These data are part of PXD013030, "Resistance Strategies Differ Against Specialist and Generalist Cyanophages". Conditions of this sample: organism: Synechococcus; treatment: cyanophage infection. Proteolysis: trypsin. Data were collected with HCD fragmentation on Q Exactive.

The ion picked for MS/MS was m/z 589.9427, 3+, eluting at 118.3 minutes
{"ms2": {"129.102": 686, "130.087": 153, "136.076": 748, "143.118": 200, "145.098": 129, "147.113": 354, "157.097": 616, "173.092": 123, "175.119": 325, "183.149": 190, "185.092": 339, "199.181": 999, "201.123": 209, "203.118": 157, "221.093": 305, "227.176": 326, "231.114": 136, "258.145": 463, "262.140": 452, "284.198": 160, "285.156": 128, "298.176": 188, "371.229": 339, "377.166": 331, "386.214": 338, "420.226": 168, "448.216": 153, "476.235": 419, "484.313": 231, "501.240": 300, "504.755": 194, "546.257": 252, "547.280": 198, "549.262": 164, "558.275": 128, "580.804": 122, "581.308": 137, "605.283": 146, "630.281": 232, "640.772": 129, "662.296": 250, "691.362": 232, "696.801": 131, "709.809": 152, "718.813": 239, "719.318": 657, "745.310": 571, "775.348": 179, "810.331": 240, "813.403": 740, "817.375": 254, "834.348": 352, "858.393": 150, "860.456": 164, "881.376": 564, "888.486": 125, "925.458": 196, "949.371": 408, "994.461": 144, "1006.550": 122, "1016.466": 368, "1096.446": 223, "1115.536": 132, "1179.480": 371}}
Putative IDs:
* IIGVM[Carbamidomethyl]TFDDGGEVDDK (0.40)
* [Carbamidomethyl]-IIGVMTFDDGGEVDDK (0.05)
Marked peaks for the leading candidate:
147.113,y1
262.140,y2
377.166,y3
476.235,y4
605.283,y5
662.296,y6
719.318,y7
834.348,y8
949.371,y9
1096.446,y10
227.176,b2
284.198,b3
129.102,y1-H2O
130.087,y1-NH3
1179.480,y11-H2O
199.181,a2